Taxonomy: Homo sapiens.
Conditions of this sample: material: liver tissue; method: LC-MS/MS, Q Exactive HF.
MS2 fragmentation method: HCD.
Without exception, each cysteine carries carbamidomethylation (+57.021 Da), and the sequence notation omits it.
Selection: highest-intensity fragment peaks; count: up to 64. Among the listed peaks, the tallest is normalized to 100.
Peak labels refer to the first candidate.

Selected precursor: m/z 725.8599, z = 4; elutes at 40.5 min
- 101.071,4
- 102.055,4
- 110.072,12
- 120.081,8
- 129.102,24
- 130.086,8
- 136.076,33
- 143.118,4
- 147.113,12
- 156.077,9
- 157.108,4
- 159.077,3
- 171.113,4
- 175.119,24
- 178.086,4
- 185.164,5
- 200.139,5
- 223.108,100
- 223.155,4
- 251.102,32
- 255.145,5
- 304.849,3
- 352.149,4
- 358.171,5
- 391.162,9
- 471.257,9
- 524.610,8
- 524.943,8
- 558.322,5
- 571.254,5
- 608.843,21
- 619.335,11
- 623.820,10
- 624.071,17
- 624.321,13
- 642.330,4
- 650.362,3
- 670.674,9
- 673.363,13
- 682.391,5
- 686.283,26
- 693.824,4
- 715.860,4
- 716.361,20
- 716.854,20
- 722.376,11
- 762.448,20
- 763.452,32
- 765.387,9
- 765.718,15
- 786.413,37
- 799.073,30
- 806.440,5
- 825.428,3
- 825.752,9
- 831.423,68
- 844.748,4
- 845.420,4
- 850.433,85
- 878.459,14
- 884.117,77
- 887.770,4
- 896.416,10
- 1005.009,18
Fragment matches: {"175.119": "y1 +R", "558.322": "y9++", "608.843": "y10++ +T", "673.363": "y11++ +E", "786.413": "y13++ +PE", "524.610": "y13+++", "1005.009": "y17++", "722.376": "y18+++ +R", "765.387": "y19+++ +E", "799.073": "y20+++ +T", "831.423": "y21+++ +P", "850.433": "y22+++ +G", "884.117": "y23+++ +T", "251.102": "b2 +SY", "352.149": "b3 +T", "157.108": "y1-H2O", "391.162": "b4-H2O", "223.108": "a2", "159.077": "internal TG", "101.071": "Q immonium", "102.055": "E immonium", "136.076": "Y immonium", "524.943": "y13+++ isotope", "765.718": "y19+++ isotope"}
Potential peptides: {"SYTGPTERPPNEPEETPVQRPSLYR": "confident, 99%"}
Modifications: none | Elemental formula: C126H194N36O43 | Calculated monoisotopic mass: 2899.4100 Da | Precursor mass error: +0.2 ppm | Cleavages seen: 12 of 24